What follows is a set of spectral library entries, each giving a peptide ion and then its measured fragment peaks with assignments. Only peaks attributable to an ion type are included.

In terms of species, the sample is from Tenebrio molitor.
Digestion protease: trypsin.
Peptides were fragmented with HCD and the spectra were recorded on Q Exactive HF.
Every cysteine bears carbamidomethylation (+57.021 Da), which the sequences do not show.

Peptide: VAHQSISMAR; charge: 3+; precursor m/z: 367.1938
110.072, int 21 <imm. H>;
143.118, int 8 <a2>;
158.093, int 9 <y1-NH3>;
175.119, int 31 <y1>;
191.085, int 8 <internal SM-CO>;
209.103, int 24 <internal AH>;
219.080, int 9 <internal SM>;
229.130, int 15 <y2-NH3>;
246.156, int 24 <y2>;
266.125, int 8 <internal HQ>;
308.172, int 12 <b3>;
337.162, int 9 <internal AHQ>;
353.156, int 5 <internal HQS>;
377.197, int 25 <y3>;
424.192, int 6 <internal AHQS>;
436.230, int 8 <b4>;
464.230, int 100 <y4>;
505.253, int 14 <b5-H2O>;
523.263, int 22 <b5>;
664.346, int 7 <y6>;
792.403, int 12 <y7>
Assignment confidence: 0.99

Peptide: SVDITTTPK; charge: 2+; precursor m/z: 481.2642
129.102, int 28 <y1-H2O>;
130.086, int 2 <y1-NH3>;
147.113, int 5 <y1>;
159.113, int 100 <a2>;
187.108, int 19 <b2>;
201.123, int 7 <internal DI-CO>;
226.155, int 4 <y2-H2O>;
229.118, int 5 <internal DI>;
244.166, int 27 <y2>;
302.134, int 10 <b3>;
330.166, int 4 <internal DIT>;
345.214, int 6 <y3>;
446.261, int 3 <y4>;
547.309, int 12 <y5>;
660.392, int 7 <y6>;
757.410, int 2 <y7-H2O>;
775.419, int 33 <y7>
Assignment confidence: 0.99

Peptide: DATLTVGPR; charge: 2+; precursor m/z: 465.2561
129.102, int 35 <internal VG-CO>;
157.097, int 8 <internal VG>;
159.076, int 49 <a2>;
175.119, int 23 <y1>;
187.071, int 32 <b2>;
187.144, int 24 <internal TL-CO>;
197.128, int 6 <internal TL-H2O>;
215.139, int 11 <internal TL>;
255.145, int 7 <y2-NH3>;
270.108, int 26 <b3-H2O>;
288.119, int 20 <b3>;
312.166, int 17 <y3-NH3>;
329.193, int 38 <y3>;
355.197, int 11 <internal TVGP>;
363.219, int 7 <y7-H2O^2>;
383.194, int 5 <b4-H2O>;
428.261, int 37 <y4>;
529.310, int 100 <y5>;
642.394, int 48 <y6>;
743.442, int 37 <y7>
Assignment confidence: 0.99